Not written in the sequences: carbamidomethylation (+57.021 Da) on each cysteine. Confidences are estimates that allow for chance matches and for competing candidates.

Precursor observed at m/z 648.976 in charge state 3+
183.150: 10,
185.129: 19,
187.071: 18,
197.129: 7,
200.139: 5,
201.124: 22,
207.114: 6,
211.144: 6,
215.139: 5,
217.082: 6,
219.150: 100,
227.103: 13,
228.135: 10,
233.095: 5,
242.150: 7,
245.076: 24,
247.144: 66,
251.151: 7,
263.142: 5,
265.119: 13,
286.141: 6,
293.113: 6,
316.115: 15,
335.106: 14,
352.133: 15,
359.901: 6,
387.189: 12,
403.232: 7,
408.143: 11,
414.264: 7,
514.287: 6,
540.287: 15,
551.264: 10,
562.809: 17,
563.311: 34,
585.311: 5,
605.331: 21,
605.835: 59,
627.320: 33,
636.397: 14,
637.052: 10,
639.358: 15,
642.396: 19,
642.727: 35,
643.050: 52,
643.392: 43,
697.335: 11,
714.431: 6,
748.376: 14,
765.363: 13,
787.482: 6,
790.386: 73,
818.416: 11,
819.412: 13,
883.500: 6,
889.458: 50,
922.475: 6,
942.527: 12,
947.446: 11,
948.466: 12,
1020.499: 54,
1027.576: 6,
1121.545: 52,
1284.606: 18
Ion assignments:
403.232 → y3 +IDR
540.287 → y4 +H
627.320 → y5 +S
790.386 → y6 +Y
889.458 → y7 +V
1020.499 → y8 +M
1121.545 → y9 +T
1284.606 → y10 +Y
247.144 → b2 +VF
387.189 → y6-NH3++
219.150 → a2
286.141 → int(VAD)
316.115 → int(ADE)
408.143 → int(DEY)
First choice: VFVADEYTMVYSHIDR
Certainty: 99%
Other possibilities: none close
Modifications: none; Molecular formula: C88H129N21O27S; Share of listed intensity explained: 42%; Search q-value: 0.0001; Precursor neutral mass: 1943.906 Da; Residues the ladder does not order: V1-F2, V3-E6, I14-R16

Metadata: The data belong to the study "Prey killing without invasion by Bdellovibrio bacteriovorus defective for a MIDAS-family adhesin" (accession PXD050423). The sample: organism: Escherichia coli prey with Bdellovibrio bacteriovorus predator; strain: B. bacteriovorus HD100 Δbd0875 on E. coli S17-1; material: empty bdelloplasts enriched by Percoll gradient; genotype: predator deletion of bd0875 (MIDAS adhesin). Digested with trypsin. Note that the data were acquired on Q Exactive with HCD fragmentation.